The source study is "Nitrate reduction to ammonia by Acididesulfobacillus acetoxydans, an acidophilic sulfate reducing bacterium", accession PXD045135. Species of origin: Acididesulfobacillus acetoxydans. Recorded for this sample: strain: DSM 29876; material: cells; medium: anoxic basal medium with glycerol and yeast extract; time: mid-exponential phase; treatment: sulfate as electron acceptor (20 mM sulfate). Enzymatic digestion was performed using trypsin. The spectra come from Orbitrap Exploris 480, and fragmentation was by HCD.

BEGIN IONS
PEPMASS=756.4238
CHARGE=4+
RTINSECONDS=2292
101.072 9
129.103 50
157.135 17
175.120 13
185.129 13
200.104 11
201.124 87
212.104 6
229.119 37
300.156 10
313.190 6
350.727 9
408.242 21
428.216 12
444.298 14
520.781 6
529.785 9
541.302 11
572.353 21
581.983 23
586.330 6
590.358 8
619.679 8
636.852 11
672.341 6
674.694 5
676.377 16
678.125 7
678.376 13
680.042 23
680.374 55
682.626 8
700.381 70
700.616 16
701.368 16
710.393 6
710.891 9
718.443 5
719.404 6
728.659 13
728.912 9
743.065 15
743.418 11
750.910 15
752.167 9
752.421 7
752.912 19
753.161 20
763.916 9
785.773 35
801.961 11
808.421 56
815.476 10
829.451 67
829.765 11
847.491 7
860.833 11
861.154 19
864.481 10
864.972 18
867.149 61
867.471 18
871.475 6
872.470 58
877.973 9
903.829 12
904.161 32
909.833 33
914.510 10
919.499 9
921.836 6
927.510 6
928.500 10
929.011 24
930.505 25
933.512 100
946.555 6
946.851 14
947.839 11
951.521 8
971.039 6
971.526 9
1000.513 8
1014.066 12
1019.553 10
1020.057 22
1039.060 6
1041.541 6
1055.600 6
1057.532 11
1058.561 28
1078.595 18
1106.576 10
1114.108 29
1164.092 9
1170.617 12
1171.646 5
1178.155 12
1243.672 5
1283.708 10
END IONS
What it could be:
1) ALEEPLRQIANNAGKEGSVVVEKVLSSGK (0.90)
Modifications: none; Elemental formula: C130H224N38O44; Monoisotopic mass: 3021.6459 Da; Error: +6.7 ppm; Bond coverage: 9 of 28; From protein: Chaperonin GroEL (groEL, A0A8S0XW11); Position in protein: 443-471; Organism: Acididesulfobacillus acetoxydans; Order not shown by the fragments: A1-L2, P5-A10, N11-A13, G14-V20, V24-K29
Annotated peaks: immonium Q = 101.072, y1-H2O = 129.103, a2 = 157.135, b2 = 185.129, y7-H2O²⁺ = 350.727, y6 = 590.358, y14-H2O²⁺ = 700.381, y27⁴⁺ = 710.393, b13²⁺ = 710.891, y7 = 718.443, prec-NH3⁴⁺ = 752.167, prec-NH3⁴⁺ iso1 = 752.421, y16²⁺ = 801.961, y8 = 847.491, y25³⁺ = 860.833, y26³⁺ = 903.829, y26³⁺ iso1 = 904.161, b8-H2O = 919.499, y9 = 946.555, y27³⁺ = 946.851, y19²⁺ = 951.521, b20²⁺ = 1039.060
Likely interfering peptide: DIAQLMKAEGLIKDVETIQDDKQGVIR, 4+, precursor 757.42. Ions: y1 = 175.120, b2 = 229.119, b3 = 300.156, b4 = 428.216, y4 = 444.298, b5 = 541.302, y5 = 572.353, b6 = 672.341, y7 = 815.476, b8 = 871.475, y8 = 930.505, b9 = 1000.513, b10 = 1057.532, y9 = 1058.561, b11 = 1170.617, y10 = 1171.646, b12 = 1283.708